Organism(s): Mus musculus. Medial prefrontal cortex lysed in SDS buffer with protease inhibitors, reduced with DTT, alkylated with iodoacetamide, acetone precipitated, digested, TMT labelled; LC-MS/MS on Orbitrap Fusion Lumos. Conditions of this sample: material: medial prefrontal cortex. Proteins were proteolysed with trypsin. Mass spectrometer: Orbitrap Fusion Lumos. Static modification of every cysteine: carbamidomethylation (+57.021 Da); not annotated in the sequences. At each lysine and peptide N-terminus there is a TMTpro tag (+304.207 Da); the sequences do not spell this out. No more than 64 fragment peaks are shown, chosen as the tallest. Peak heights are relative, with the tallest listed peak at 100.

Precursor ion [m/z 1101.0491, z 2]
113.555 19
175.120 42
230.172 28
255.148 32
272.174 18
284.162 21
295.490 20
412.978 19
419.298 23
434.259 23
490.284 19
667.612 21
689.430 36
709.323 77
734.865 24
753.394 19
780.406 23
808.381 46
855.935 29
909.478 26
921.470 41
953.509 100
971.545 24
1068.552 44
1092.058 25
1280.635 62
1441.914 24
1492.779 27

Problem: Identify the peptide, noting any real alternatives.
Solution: ECDVLPDDTVSTLYNR
Estimated confidence: high

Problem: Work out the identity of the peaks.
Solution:
* 175.120 = y1
* 753.394 = y6
* 953.509 = y8
* 1068.552 = y9
* 1280.635 = y11
* 1492.779 = y13
* 434.259 = b1
* 709.323 = b3
* 808.381 = b4
* 921.470 = b5
* 1092.058 = p-18(2+)